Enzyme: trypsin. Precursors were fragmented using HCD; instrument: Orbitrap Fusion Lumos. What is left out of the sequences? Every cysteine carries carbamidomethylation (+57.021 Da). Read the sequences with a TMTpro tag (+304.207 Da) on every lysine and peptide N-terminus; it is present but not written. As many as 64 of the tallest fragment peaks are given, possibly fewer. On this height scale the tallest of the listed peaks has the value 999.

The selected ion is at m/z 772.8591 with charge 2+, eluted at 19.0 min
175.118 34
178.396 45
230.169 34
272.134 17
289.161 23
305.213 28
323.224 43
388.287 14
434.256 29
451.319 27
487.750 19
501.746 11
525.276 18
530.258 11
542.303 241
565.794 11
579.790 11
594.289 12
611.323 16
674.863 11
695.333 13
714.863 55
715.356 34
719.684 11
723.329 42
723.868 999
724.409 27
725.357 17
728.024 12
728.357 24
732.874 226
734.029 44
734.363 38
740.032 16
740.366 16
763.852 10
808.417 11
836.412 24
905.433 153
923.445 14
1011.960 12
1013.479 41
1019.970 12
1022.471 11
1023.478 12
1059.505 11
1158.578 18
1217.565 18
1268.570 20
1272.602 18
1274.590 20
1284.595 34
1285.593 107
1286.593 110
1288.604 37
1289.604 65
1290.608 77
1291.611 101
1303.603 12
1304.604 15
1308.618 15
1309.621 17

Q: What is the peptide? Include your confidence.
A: ECELS[Phospho]PGVNR (near certain, 99%)

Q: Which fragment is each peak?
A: 175.118 (y1), 289.161 (y2), 542.303 (y5), 434.256 (b1), 594.289 (b2), 723.329 (b3), 836.412 (b4), 272.134 (y2-17), 525.276 (y5-17), 611.323 (y6-98), 724.409 (y7-98), 1013.479 (y9-98), 905.433 (b5-98), 1059.505 (b7-98), 1158.578 (b8-98), 695.333 (a3), 808.417 (a4), 723.868 (prec-98(2+)), 763.852 (prec-18(2+)), 305.213 (whole tag)